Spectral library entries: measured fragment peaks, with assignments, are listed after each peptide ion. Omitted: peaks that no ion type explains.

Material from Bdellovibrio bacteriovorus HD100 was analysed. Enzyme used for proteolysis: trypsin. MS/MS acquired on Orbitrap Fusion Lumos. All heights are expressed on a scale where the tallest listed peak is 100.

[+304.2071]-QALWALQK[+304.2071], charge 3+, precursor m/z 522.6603
159.09 54 W immonium
226.16 3 y1++
230.13 3 internal-WA-CO
258.12 4 internal-WA
281.68 10 y2-NH3++
305.21 26 cleaved tag
433.27 23 b1
451.32 83 y1
476.32 4 a2
504.31 51 b2
561.36 5 y2-H2O
562.35 21 y2-NH3
579.38 40 y2
589.40 11 a3
617.39 100 b3
692.46 16 y3
763.50 7 y4
775.48 5 a4
803.47 20 b4
874.51 23 b5
Probability correct: 99%

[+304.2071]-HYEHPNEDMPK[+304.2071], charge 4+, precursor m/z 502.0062
110.07 20 H immonium
136.08 8 Y immonium
212.10 10 internal-PN
221.64 9 b1++
235.12 4 internal-HP
274.69 69 y2++
305.21 18 cleaved tag
361.52 36 b6+++
367.69 7 b3++
436.22 52 b4++
442.27 30 b1
451.32 80 y1
541.77 38 b6++
548.37 100 y2
605.34 12 b2
706.38 6 a3
734.38 50 b3
843.44 14 a4
871.44 34 b4
Probability correct: 99%